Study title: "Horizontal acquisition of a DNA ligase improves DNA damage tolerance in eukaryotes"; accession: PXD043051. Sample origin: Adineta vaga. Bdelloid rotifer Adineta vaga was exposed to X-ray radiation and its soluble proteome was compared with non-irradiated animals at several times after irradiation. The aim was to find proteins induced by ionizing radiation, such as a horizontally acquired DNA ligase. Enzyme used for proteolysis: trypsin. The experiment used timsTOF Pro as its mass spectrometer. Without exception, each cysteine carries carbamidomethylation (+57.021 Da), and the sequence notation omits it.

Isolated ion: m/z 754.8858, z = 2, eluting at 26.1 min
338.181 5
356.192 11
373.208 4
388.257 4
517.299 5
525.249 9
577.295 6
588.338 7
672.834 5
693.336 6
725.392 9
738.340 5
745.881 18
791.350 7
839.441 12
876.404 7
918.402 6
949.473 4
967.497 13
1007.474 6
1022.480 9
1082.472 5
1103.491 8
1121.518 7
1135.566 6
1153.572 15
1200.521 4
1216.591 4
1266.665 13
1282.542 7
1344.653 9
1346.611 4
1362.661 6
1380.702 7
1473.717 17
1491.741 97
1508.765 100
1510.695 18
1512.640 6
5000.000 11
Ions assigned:
388.26 → y(3)
517.30 → y(4)
588.34 → y(5)
725.39 → y(6)
839.44 → y(7)
967.50 → y(8)
1153.57 → y(9)
577.30 → y(9)++
1266.67 → y(10)
1380.70 → y(11)
356.19 → b(3)
1121.52 → b(9)
1362.66 → b(11)
1135.57 → y(9)-H2O
338.18 → b(3)-H2O
525.25 → b(4)-NH3
1216.59 → b(10)-H2O
1344.65 → b(11)-H2O
672.83 → b(11)-H2O++
745.88 → parent-H2O++
1508.77 → parent
Match: QNLWQNHAEIQK
Assignment confidence: 0.99
Molecular formula: C66H101N21O20 | Monoisotopic mass: 1507.7532 Da | Precursor error: +2.6 ppm | Share of listed intensity explained: 54% | Bonds covered: 10 of 11 | From protein: Uncharacterized protein (XAT740_LOCUS35869, A0A815N651) | Neutral mass: 1507.757 Da